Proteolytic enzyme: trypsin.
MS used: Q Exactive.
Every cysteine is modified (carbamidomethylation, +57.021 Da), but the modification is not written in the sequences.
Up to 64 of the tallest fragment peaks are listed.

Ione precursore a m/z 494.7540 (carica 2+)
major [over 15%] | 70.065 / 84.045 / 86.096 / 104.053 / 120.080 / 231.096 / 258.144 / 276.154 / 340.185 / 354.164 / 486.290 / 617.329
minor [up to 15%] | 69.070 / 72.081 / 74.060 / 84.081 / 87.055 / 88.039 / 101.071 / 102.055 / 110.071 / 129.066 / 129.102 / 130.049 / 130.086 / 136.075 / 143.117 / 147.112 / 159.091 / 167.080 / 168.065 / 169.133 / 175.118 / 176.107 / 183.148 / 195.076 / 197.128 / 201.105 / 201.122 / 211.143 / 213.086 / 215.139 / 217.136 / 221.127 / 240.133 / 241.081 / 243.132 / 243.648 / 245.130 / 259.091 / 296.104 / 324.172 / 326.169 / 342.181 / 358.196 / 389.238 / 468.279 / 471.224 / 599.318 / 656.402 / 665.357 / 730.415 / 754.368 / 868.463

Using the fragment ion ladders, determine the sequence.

The precursor sits at m/z 494.7540 with charge 2+, so the neutral mass is 987.493 Da.

y series, reading in from the C-terminus, initial value water plus a proton (19.018):
y1 147.112: +128.094 = K
y2 276.154: +129.042 = E
y3 389.238: +113.084 = L/I
y4 486.290: +97.052 = P
y5 617.329: +131.039 = M
y6 730.415: +113.086 = L/I
Between the last y ion and the whole peptide (MH+): 258.09 = a mass that would fit E + E

Together the steps give [258.09 Da]LMPLEK, with each open stretch written as its mass. Mass does not tell L from I, so L stands for either.

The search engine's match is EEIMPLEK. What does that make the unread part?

258.09 = EE (calculated 258.085)
Whole peptide: calculated 987.495 Da, measured 987.493.

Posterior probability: 0.99
Peaks accounted for: 147.11 y1; 276.15 y2; 389.24 y3; 486.29 y4; 243.65 y4^2+; 617.33 y5; 730.42 y6; 259.09 b2; 129.10 y1-H2O; 130.09 y1-NH3; 258.14 y2-H2O; 468.28 y4-H2O; 599.32 y5-H2O; 241.08 b2-H2O; 354.16 b3-H2O; 102.06 a1; 231.10 a2; 183.15 internal PL-CO; 211.14 internal PL; 215.14 internal EI-CO; 217.14 internal IM-CO; 243.13 internal EI; 245.13 internal IM; 340.19 internal PLE; 342.18 internal IMP; 471.22 internal EIMP; 70.07 P immonium; 84.05 E-H2O immonium; 84.08 K-NH3 immonium; 86.10 L/I immonium; 104.05 M immonium